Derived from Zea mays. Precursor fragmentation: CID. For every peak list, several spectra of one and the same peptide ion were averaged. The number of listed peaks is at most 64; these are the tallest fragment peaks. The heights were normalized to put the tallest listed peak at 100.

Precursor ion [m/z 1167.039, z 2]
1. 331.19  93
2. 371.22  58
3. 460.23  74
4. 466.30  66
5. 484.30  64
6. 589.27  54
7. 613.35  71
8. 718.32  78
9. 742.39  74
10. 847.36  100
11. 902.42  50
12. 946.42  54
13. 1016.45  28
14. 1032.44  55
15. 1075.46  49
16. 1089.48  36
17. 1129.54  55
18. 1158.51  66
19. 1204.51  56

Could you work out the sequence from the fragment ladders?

Taking the precursor at m/z 1167.039 with its charge of 2+, we get a neutral mass of 2332.063 Da.

y ions, from the C-terminus, starting at water plus a proton (19.018):
y 331.19: +312.17 = an unassigned stretch
y 460.23: +129.04 = E
y 589.27: +129.04 = E
y 718.32: +129.05 = E
y 847.36: +129.04 = E
y 946.42: +99.06 = V
y 1075.46: +129.04 = E
y 1204.51: +129.05 = E
What remains between the final y ion and the whole peptide (MH+)? 1128.56 = an unassigned stretch

From a start of one proton (1.007), the b ions read from the N-terminal end:
b 371.22: +370.21 = an unassigned stretch
b 484.30: +113.08 = L/I
b 613.35: +129.05 = E
b 742.39: +129.04 = E
b 902.42: +160.03 = a gap (could be C + G, in either order)
b 1016.45: +114.03 = N
b 1129.54: +113.09 = L/I

That gives <370.21>LEE<160.03>NLEEVEEEE<312.17>; these steps do not settle the rest. I and L are not distinguished.

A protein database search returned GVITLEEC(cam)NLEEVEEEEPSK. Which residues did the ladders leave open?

370.21: GVIT, 370.222 by calculation
160.03: C(cam), 160.031 by calculation
312.17: PSK, 312.180 by calculation
Total: 2332.063 Da calculated, 2332.063 Da from the precursor.

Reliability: high
Explained peaks:
331.19  y3
371.22  b4
460.23  y4
466.30  b5-H2O
484.30  b5
589.27  y5
613.35  b6
718.32  y6
742.39  b7
847.36  y7
902.42  b8
946.42  y8
1016.45  b9
1032.44  y17++
1075.46  y9
1129.54  b10
1158.51  prec-NH3++
1204.51  y10